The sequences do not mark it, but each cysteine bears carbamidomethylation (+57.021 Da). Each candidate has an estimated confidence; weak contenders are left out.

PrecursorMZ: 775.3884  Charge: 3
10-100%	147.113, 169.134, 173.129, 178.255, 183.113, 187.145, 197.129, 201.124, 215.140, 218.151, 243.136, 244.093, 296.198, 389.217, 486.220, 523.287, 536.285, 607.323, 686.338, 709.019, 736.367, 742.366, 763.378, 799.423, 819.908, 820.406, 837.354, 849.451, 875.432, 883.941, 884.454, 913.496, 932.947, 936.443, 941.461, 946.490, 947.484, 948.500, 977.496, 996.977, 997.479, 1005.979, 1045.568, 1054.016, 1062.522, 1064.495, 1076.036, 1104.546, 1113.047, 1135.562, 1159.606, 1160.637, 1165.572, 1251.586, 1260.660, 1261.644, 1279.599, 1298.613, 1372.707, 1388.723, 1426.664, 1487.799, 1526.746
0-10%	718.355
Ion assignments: no assignments
Sequence: unidentified
Precursor neutral mass: 2323.143 Da

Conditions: The sample comes from Caenorhabditis elegans. Sample conditions: material: whole body; genotype: wild type; treatment: Escherichia coli OP50 (control); time: 12 h post L4 (young adult); medium: peptone-free medium plates. For digestion, trypsin was used. The peptide ions were fragmented by HCD; the mass spectrometer was Orbitrap Fusion Lumos.